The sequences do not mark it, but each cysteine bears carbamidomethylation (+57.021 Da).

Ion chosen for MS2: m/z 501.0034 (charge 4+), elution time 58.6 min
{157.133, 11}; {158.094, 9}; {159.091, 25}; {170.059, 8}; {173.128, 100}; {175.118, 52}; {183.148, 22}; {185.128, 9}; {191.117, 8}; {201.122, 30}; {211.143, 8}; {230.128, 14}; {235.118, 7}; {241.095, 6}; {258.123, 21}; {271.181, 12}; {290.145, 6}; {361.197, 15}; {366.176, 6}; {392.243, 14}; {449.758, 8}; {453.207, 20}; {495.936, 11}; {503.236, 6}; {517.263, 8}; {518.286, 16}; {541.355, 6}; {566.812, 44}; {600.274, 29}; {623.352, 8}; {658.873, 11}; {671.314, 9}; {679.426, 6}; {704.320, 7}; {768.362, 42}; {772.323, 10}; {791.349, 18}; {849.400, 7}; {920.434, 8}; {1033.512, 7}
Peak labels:
- y1+, 175.118
- y2+, 290.145
- y3+, 453.207
- y4+, 600.274
- y5+, 671.314
- y6+, 768.362
- b2+, 201.122
- y1-NH3+, 158.094
- a2+, 173.128
- int(IA-CO), 157.133
- int(IA), 185.128
- int(HID), 366.176
- int(HHID), 503.236
Top hit: TVIAFQAHHIDPAFYDR (confidence 0.90)
Formula: C93H133N25O25 | Calculated monoisotopic mass: 1999.9904 Da | Precursor mass error: -3.0 ppm | Matched intensity: 50% | Protein: Uncharacterized protein (NITMOv2_0519, A0A0K2G7Q4) | Position in protein: 386-402 | Observed mass: 1999.984 Da

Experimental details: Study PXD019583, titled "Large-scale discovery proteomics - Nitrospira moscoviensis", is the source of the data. Organism of origin: Nitrospira moscoviensis. Recorded for this sample: run type: fraction series; strain: M-1; genome: NZ_CP011801.1; material: cells; medium: NOB mineral salts medium with nitrite; setting: membrane bioreactor, steady state; extract: soluble protein fraction, high pH reversed-phase fractionated; fraction: high pH fraction 6. Digestion enzyme: trypsin. The spectra were recorded on Q Exactive.